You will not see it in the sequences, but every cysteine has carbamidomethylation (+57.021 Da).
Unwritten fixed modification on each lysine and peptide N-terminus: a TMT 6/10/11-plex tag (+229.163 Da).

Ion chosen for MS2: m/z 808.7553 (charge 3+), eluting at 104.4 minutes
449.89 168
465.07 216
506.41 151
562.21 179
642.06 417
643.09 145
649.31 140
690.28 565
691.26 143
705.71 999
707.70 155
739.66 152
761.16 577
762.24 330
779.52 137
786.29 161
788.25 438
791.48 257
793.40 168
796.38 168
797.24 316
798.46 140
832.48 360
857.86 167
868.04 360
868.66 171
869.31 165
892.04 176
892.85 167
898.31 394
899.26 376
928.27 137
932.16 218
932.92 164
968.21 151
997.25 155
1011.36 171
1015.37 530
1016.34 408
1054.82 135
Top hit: SPLDSQASPGLMLHAGAATSQR
Est. probability: 90%
Mods: only the fixed ones
Molecular formula: C99[13C]4H171N30[15N]O34S
Intensity explained: 62%
Bond coverage: 9 of 21
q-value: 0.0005
From protein: 3',5'-cyclic-AMP phosphodiesterase 4A (Pde4a, O89084)
Protein positions: 116-137
Protein's organism: Mus musculus
Neutral mass: 2423.244 Da
Residues the ladder does not order: P2-D4, S5-A7, P9-M12, G16-A17, A18-R22
Explained peaks:
449.89: y9^2
506.41: y10^2
562.21: y5
642.06: b11^2 or b4
690.28: y7
691.26: y7 M+1
705.71: y14^2
707.70: b12^2
761.16: y8
762.24: y8 M+1
832.48: b14^2
868.04: b15^2
892.04: y18^2
898.31: y9
928.27: b7
932.16: b17^2
1011.36: y10
1015.37: b8
1016.34: b8 M+1
1054.82: y21^2

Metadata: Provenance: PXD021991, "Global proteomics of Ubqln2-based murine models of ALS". Species listed for the study: Homo sapiens and Mus musculus. Proteolysis: trypsin. Which fragmentation method? CID. Fragment tolerance: 0.5 m/z.